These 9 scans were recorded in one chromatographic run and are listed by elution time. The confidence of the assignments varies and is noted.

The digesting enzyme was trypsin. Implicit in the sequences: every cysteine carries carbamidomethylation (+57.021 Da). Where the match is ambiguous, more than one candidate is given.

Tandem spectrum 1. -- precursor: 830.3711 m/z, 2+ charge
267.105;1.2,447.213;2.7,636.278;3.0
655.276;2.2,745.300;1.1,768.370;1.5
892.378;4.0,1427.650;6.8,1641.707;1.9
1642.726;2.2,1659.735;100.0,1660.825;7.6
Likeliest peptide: TMGVEHICAVDGNEK
Estimated confidence: 90%
Labelled peaks: y_4 (447.213); y_11^2 (636.278); b_6 (655.276); b_7 (768.370); y_8 (892.378); y_13 (1427.650); parent (1659.735)

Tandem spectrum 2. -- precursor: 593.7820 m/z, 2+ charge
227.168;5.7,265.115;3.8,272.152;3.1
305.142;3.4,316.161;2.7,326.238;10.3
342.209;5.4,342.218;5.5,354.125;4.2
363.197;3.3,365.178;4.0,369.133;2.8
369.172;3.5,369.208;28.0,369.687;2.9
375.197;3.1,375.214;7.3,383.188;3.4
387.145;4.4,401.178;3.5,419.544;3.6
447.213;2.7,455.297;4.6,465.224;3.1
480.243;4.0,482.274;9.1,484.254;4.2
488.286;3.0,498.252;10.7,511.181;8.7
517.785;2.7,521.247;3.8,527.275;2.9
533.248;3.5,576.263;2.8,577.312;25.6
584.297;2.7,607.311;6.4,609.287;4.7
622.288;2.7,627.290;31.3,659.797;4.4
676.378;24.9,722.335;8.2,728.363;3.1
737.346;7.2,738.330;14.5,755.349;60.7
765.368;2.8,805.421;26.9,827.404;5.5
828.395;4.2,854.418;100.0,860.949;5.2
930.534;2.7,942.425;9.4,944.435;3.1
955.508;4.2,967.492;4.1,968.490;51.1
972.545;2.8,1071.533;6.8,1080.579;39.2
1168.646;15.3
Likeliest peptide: SMYEVTTLDK
Estimated confidence: 90%
Labelled peaks: y_3 (375.214); b_4 (511.181); y_5 (577.312); y_6 (676.378); y_7 (805.421); y_8 (968.490)

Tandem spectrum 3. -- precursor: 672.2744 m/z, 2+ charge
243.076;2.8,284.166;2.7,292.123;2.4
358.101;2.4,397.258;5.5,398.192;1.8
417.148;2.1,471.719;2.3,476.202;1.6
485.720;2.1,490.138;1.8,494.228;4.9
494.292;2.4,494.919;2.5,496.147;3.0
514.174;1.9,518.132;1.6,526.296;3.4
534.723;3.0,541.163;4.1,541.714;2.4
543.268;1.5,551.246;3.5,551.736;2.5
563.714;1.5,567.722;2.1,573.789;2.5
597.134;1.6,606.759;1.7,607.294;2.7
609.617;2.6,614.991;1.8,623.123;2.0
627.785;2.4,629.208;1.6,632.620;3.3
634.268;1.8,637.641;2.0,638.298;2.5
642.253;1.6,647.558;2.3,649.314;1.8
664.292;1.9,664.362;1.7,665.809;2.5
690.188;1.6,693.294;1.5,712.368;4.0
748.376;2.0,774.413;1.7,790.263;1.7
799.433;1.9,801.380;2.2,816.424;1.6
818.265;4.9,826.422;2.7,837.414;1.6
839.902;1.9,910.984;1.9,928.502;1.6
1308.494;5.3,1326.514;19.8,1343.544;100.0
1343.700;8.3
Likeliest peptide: [Gln->pyro-Glu]-QMDCNWELHK
Estimated confidence: 90%
Labelled peaks: b_2 (243.076); y_2 (284.166); b_3 (358.101); y_3 (397.258); a_4 (490.138); b_4 (518.132); y_4 (526.296); y_8^2 (551.246); y_5 (712.368); a_6 (790.263); b_6 (818.265); y_6 (826.422); parent (1343.544)

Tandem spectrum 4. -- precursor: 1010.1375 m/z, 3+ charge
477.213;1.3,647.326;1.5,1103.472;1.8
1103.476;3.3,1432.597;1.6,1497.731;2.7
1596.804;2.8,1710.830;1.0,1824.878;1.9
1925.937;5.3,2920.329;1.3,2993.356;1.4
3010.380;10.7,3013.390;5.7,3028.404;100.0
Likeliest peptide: AKDAGAELVDDEGLIVNNTPDDEGLAACR
Estimated confidence: 60%
Labelled peaks: y_4 (477.213); y_6 (647.326); y_10 (1103.476); y_13 (1432.597); b_15 (1497.731); b_16 (1596.804); b_17 (1710.830); b_18 (1824.878); b_19 (1925.937); parent (3028.404)

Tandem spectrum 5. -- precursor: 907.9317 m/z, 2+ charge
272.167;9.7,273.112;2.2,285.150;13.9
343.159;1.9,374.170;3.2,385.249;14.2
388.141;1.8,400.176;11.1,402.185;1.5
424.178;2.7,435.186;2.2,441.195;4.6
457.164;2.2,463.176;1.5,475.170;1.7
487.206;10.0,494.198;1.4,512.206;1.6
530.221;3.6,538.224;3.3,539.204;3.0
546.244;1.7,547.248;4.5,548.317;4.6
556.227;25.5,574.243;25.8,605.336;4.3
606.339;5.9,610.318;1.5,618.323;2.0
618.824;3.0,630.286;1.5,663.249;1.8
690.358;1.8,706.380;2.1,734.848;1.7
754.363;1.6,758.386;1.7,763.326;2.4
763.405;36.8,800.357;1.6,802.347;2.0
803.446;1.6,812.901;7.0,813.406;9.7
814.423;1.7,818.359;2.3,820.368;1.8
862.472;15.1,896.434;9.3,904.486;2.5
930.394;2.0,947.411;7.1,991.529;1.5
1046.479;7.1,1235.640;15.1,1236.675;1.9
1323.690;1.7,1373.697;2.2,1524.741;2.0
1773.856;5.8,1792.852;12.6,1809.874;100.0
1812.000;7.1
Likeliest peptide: FADEYGDLTLCNGIVK
Estimated confidence: 90%
Labelled peaks: a_4 (435.186); b_4 (463.176); y_6 (690.358); y_7 (803.446); y_8 (904.486)

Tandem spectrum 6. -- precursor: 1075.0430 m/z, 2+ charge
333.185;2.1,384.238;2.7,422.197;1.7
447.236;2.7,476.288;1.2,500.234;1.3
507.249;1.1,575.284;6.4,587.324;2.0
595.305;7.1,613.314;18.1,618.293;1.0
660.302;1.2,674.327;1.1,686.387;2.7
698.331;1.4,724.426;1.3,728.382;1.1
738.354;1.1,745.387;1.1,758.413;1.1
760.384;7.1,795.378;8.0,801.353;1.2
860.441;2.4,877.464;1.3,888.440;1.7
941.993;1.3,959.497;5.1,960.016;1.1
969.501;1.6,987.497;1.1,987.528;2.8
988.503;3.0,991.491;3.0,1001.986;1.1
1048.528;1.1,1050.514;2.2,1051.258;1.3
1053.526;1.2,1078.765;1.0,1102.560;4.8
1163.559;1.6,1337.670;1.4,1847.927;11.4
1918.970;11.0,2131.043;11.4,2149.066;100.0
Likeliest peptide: TEAPTLFQVNGPVGYQNWK
Estimated confidence: 90%
Labelled peaks: y_3 (447.236); b_5 (500.234); y_4 (575.284); b_6-18 (595.305); b_6 (613.314); internal-PTLFQV (686.387); y_5 (738.354); b_7 (760.384); y_6 (795.378); a_8 (860.441); b_8 (888.440); b_9-18 (969.501); b_9 (987.528); y_8 (991.491); y_9 (1048.528); b_13-17 (1337.670); y_16 (1847.927); y_17 (1918.970); parent (2149.066)

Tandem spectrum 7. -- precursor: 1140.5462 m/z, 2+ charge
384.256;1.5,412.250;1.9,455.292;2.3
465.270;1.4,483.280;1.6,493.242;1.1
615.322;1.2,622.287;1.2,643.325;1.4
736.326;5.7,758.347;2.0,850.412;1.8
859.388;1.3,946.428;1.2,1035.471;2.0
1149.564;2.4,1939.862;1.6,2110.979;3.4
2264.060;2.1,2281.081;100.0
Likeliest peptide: GLGLAACDTSSVLDALNECVSK
Estimated confidence: 90%
Labelled peaks: b_5 (412.250); y_4 (493.242); a_7 (615.322); y_5 (622.287); b_7 (643.325); y_6 (736.326); b_8 (758.347); b_9 (859.388); b_10 (946.428); y_9 (1035.471); y_18 (1939.862)

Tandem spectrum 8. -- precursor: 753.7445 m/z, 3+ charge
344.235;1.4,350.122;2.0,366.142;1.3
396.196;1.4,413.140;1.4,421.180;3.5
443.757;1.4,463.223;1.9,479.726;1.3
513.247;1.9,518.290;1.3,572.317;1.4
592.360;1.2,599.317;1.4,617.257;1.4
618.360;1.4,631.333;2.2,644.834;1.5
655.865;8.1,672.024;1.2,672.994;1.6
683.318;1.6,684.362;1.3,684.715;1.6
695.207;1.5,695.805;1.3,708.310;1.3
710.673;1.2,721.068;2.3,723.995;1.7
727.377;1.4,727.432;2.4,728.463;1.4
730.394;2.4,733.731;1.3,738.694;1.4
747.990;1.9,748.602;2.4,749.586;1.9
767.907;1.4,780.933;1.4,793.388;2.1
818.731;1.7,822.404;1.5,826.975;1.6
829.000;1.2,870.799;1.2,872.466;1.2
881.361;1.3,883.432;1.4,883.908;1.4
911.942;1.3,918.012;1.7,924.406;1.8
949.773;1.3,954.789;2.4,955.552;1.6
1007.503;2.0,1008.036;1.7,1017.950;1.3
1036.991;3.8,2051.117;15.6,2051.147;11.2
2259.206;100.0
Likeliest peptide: AHPDWTIKPEIMIPLVGDVK
Estimated confidence: 90%
Labelled peaks: b_4 (421.180); b_11^2 (644.834); y_12^2 (655.865); b_6 (708.310); y_7 (727.432); y_15^2 (826.975); y_18 (2051.117); parent (2259.206)

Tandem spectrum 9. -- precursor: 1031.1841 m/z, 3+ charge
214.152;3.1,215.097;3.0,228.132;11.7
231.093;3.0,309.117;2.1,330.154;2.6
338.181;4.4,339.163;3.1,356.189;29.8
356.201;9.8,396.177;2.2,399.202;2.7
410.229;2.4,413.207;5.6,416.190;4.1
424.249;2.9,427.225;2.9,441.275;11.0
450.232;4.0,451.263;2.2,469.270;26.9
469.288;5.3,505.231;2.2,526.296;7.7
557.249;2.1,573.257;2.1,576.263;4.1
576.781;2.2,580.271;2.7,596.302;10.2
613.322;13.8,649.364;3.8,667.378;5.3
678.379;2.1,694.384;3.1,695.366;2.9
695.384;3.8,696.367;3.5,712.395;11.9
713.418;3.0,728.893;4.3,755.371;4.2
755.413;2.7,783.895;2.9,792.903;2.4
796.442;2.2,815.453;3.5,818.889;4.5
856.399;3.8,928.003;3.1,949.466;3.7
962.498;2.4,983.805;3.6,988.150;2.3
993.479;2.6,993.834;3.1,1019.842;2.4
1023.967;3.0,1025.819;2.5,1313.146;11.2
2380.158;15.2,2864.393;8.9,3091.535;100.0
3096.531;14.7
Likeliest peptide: LNQIGSVTETLDAIELATANGYTSMVSHR
Estimated confidence: 90%
Labelled peaks: b_2 (228.132); b_3-18 (338.181); b_3-17 (339.163); b_3 (356.189); y_3 (399.202); b_4-18 (451.263); b_4 (469.270); b_5 (526.296); y_10^2 (576.263); b_6-17 (596.302); b_6 (613.322); b_7-18 (694.384); b_7-17 (695.366); b_7 (712.395); y_15^2 (818.889); y_28^3 (993.479); y_22 (2380.158); y_27 (2864.393); parent (3091.535)